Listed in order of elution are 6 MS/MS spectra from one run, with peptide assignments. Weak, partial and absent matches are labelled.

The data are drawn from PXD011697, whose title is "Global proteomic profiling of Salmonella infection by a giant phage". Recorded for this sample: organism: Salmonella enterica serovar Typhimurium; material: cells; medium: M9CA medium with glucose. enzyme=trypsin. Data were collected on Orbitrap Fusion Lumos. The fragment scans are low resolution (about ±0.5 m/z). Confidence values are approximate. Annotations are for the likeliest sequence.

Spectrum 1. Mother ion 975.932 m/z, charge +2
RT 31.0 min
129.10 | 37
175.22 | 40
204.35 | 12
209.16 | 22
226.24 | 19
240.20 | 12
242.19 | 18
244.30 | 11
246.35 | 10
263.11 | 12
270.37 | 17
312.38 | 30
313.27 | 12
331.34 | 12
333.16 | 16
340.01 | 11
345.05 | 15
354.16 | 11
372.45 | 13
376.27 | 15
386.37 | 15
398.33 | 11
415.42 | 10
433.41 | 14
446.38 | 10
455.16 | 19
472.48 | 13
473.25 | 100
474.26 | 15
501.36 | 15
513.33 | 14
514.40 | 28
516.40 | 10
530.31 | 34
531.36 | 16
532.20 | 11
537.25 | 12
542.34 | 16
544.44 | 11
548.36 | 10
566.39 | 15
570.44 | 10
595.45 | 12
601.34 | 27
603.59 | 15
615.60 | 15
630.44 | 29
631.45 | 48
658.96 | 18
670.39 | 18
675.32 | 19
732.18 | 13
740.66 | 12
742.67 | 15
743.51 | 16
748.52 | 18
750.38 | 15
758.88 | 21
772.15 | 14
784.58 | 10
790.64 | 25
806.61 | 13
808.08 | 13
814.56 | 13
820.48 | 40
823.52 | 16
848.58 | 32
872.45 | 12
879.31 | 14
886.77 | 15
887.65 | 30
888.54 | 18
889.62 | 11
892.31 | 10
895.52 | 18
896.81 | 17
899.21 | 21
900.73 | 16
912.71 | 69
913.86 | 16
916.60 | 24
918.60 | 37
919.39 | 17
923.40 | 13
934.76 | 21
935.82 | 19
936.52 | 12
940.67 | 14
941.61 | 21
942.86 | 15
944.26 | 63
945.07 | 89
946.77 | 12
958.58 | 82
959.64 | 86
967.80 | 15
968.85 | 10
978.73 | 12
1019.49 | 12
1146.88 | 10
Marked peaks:
m/z 175.22: y1+
m/z 312.38: y2+
m/z 918.60: y14++
m/z 244.30: b2+
m/z 473.25: b4+
m/z 820.48: b13++
m/z 226.24: b2-H2O+
m/z 354.16: b3-H2O+
m/z 513.33: b5-NH3+ or y3-NH3+
m/z 530.31: y3+ or b5+
m/z 474.26: b4+ iso1
Peptide candidates:
* DKQTGEM[Oxidation]KEQTEW[Dioxidation]HR, very likely
Monoisotopic mass: 1949.8538 Da
Matched intensity: 17%
Order not fixed by the main ion series: Q3-T4, G5-W13

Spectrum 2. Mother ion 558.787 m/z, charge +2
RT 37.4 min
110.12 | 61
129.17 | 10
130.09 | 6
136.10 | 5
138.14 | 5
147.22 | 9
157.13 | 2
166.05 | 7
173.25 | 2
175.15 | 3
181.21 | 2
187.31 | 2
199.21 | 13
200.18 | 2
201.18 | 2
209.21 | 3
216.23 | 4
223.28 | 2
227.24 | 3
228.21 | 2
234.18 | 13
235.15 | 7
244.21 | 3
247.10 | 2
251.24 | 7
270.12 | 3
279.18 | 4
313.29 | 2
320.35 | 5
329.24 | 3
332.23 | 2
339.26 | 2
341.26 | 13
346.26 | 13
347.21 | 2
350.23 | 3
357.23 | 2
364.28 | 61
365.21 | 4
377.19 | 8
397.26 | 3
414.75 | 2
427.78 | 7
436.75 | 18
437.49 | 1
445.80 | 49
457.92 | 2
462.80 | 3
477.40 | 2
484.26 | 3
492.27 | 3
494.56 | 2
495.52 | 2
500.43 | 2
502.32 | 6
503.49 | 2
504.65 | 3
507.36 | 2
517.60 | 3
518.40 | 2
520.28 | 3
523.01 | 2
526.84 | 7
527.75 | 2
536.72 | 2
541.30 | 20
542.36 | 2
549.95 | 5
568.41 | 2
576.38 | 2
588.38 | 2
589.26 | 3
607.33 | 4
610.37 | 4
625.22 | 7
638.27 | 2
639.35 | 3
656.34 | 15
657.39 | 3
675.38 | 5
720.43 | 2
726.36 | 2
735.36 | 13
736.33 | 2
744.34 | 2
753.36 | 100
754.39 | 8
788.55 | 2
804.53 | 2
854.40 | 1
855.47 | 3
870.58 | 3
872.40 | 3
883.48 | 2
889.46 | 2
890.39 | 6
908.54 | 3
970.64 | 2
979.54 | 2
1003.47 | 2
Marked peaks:
m/z 147.22: y1+
m/z 234.18: y2+
m/z 397.26: y3+
m/z 484.26: y4+
m/z 541.30: y5+
m/z 656.34: y6+
m/z 753.36: y7+
m/z 377.19: y7++
m/z 890.39: y8+
m/z 445.80: y8++
m/z 502.32: y9++
m/z 227.24: b2+
m/z 364.28: b3+
m/z 576.38: b5+
m/z 720.43: b7+
m/z 883.48: b8+
m/z 129.17: y1-H2O+
m/z 216.23: y2-H2O+
m/z 638.27: y6-H2O+
m/z 639.35: y6-NH3+
m/z 735.36: y7-H2O+
m/z 872.40: y8-H2O+
m/z 436.75: y8-H2O++
m/z 209.21: b2-H2O+
m/z 346.26: b3-H2O+
m/z 199.21: a2+
m/z 855.47: a8+
m/z 110.12: immonium H
m/z 136.10: immonium Y
m/z 365.21: b3+ iso1
m/z 542.36: y5+ iso1
m/z 657.39: y6+ iso1
m/z 754.39: y7+ iso1
Peptide candidates:
* LLHPN[Deamidated]GSYSK, near certain
Monoisotopic mass: 1115.5611 Da
Matched intensity: 70%
Order not fixed by the main ion series: none

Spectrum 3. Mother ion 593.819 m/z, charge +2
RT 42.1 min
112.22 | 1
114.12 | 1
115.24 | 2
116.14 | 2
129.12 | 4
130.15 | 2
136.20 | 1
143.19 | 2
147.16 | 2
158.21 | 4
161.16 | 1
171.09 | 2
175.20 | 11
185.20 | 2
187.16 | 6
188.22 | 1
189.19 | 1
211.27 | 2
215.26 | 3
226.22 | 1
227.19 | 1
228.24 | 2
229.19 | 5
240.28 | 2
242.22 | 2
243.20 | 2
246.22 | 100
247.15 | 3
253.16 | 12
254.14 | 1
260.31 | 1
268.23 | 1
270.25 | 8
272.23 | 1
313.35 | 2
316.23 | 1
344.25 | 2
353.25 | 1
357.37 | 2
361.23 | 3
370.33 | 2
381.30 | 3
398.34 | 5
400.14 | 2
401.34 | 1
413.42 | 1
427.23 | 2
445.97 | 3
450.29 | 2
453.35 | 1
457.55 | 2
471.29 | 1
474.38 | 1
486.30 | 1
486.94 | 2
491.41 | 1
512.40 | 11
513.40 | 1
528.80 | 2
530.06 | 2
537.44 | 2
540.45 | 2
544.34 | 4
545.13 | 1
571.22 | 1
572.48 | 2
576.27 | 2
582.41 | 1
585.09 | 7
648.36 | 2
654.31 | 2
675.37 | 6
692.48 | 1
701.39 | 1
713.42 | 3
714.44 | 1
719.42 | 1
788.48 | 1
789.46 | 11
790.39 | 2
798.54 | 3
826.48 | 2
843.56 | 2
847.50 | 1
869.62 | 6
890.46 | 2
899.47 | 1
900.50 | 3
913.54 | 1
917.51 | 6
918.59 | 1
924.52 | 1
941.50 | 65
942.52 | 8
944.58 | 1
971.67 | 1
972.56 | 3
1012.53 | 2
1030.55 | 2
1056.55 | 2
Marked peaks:
m/z 175.20: y1+
m/z 246.22: y2+
m/z 361.23: y3+
m/z 789.46: y6+
m/z 917.51: y7+
m/z 270.25: b2+
m/z 398.34: b3+
m/z 713.42: b5+
m/z 826.48: b6+
m/z 941.50: b7+
m/z 1012.53: b8+
m/z 158.21: y1-NH3+
m/z 229.19: y2-NH3+
m/z 675.37: y5-NH3+
m/z 900.50: y7-NH3+
m/z 450.29: y7-H2O++
m/z 253.16: b2-NH3+
m/z 381.30: b3-NH3+
m/z 798.54: a6+
m/z 714.44: b5+ iso1
m/z 790.39: y6+ iso1
m/z 918.59: y7+ iso1
m/z 942.52: b7+ iso1
Peptide candidates:
* LRQPW[Dioxidation]IDAR, very likely
Monoisotopic mass: 1185.6255 Da
Matched intensity: 64%
Order not fixed by the main ion series: L1-R2, P4-W5

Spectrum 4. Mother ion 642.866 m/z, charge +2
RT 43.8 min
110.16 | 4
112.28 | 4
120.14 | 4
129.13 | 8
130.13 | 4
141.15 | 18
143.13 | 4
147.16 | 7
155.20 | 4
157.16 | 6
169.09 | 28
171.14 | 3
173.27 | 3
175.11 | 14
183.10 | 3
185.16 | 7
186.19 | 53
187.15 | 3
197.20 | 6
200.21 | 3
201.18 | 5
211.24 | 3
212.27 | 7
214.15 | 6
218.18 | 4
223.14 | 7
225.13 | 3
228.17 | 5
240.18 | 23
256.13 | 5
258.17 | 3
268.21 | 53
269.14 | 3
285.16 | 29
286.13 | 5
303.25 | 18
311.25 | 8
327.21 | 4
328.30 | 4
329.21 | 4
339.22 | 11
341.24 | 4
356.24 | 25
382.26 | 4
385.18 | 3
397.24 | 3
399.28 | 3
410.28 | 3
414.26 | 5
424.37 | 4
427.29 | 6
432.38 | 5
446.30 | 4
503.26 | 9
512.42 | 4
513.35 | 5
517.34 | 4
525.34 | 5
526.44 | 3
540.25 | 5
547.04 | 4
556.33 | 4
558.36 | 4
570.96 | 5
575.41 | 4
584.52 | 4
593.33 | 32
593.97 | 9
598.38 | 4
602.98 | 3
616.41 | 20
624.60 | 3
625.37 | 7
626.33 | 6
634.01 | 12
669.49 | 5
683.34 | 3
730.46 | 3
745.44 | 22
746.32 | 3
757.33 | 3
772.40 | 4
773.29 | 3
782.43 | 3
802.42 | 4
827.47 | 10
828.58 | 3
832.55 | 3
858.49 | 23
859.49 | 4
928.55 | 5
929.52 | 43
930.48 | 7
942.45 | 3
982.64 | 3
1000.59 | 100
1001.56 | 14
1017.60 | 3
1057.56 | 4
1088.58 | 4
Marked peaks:
m/z 175.11: y1+
m/z 303.25: y2+
m/z 432.38: y3+
m/z 503.26: y4+
m/z 616.41: y5+
m/z 745.44: y6+
m/z 858.49: y7+
m/z 929.52: y8+
m/z 1000.59: y9+
m/z 593.33: y10++
m/z 356.24: b3+
m/z 427.29: b4+
m/z 669.49: b6+
m/z 782.43: b7+
m/z 157.16: y1-H2O+
m/z 414.26: y3-H2O+
m/z 598.38: y5-H2O+
m/z 268.21: b2-NH3+
m/z 339.22: b3-NH3+
m/z 410.28: b4-NH3+
m/z 328.30: a3+
m/z 399.28: a4+
m/z 285.16: b2+ or y2-H2O+
m/z 634.01: prec-H2O++
m/z 746.32: y6+ iso1
m/z 859.49: y7+ iso1
m/z 930.48: y8+ iso1
m/z 1001.56: y9+ iso1
Peptide candidates:
* VK[Carbamidomethyl]AALELAEQR, likely

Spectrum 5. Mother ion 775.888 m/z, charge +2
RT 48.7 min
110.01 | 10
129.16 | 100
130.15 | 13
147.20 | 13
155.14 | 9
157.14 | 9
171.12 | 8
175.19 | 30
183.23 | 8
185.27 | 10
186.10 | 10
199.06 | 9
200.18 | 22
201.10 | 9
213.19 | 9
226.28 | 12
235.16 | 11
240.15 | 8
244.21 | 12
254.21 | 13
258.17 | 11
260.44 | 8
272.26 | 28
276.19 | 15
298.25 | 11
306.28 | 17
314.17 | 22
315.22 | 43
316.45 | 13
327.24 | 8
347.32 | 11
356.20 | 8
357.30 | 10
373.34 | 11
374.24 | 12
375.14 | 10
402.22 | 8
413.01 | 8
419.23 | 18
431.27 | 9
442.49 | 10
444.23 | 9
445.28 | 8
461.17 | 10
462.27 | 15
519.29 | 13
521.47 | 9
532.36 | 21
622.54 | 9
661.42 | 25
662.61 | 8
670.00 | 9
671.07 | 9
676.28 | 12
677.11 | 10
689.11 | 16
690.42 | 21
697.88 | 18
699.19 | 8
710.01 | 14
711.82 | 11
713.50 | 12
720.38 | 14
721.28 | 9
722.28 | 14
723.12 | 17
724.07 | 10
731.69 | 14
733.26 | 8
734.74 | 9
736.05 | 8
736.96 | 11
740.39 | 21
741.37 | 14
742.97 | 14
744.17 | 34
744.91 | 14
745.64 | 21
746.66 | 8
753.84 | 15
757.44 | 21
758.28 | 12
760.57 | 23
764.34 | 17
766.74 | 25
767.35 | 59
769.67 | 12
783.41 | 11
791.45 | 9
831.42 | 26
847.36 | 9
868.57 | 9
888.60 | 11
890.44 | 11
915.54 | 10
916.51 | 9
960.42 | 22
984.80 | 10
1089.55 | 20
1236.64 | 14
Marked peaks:
m/z 147.20: y1+
m/z 276.19: y2+
m/z 347.32: y3+
m/z 532.36: y4+
m/z 661.42: y5+
m/z 760.57: y6+
m/z 831.42: y7+
m/z 1089.55: y9+
m/z 1236.64: y10+
m/z 740.39: y12++
m/z 200.18: b2+
m/z 315.22: b3+
m/z 462.27: b4+
m/z 720.38: b6+
m/z 791.45: b7+
m/z 890.44: b8+
m/z 129.16: y1-H2O+
m/z 258.17: y2-H2O+
m/z 183.23: b2-NH3+
m/z 298.25: b3-NH3+
m/z 444.23: b4-H2O+
m/z 767.35: prec-H2O++
m/z 662.61: y5+ iso1
Peptide candidates:
* AKDFEEAVEK[Carbamidomethyl]AEK, very likely
Monoisotopic mass: 1549.7624 Da
Matched intensity: 34%
Order not fixed by the main ion series: none

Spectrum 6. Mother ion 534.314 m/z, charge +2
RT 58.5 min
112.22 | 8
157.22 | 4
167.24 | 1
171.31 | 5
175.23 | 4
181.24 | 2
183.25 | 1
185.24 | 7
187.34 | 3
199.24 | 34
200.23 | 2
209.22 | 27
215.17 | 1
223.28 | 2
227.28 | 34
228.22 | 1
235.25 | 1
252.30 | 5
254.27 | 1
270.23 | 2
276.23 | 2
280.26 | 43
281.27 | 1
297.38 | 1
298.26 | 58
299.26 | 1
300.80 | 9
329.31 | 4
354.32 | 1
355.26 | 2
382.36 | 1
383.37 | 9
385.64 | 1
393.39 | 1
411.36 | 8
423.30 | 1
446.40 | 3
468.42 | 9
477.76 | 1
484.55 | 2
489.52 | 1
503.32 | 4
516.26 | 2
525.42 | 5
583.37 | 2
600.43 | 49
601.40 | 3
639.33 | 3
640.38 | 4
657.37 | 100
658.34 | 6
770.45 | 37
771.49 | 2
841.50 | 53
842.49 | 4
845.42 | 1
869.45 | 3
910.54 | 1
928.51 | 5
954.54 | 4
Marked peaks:
m/z 175.23: y1+
m/z 446.40: y4+
m/z 503.32: y5+
m/z 252.30: y5++
m/z 600.43: y6+
m/z 300.80: y6++
m/z 657.37: y7+
m/z 329.31: y7++
m/z 770.45: y8+
m/z 841.50: y9+
m/z 928.51: y10+
m/z 227.28: b2+
m/z 298.26: b3+
m/z 411.36: b4+
m/z 468.42: b5+
m/z 157.22: y1-H2O+
m/z 583.37: y6-NH3+
m/z 639.33: y7-H2O+
m/z 640.38: y7-NH3+
m/z 209.22: b2-H2O+
m/z 280.26: b3-H2O+
m/z 112.22: a1+
m/z 199.24: a2+
m/z 270.23: a3+
m/z 383.37: a4+
m/z 525.42: prec-H2O++
m/z 601.40: y6+ iso1
m/z 658.34: y7+ iso1
m/z 771.49: y8+ iso1
m/z 842.49: y9+ iso1
Peptide candidates:
* [Delta:H(2)C(2)]-ISALGPGGLTR, likely